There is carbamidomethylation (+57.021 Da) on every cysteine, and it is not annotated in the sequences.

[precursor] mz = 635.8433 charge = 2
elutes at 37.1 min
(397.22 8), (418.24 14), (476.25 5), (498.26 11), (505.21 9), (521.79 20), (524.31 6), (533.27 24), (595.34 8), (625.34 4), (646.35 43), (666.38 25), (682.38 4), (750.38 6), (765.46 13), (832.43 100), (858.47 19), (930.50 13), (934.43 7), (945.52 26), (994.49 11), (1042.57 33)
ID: IDPLWLDTAAR
Assignment confidence: 0.99
Calculated mass: 1269.6717 Da; Error: +0.2 ppm; Explained intensity: 64%; Cleavages seen: 6 of 10; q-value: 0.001
Annotated peaks: 418.24 [y4]; 521.79 [y9 2+]; 533.27 [y5]; 625.34 [b5]; 646.35 [y6]; 832.43 [y7]; 945.52 [y8]; 1042.57 [y9]

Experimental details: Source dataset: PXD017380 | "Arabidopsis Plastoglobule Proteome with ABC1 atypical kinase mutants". The biological source of the sample is Arabidopsis thaliana. Digest: trypsin. Data were collected on Q Exactive.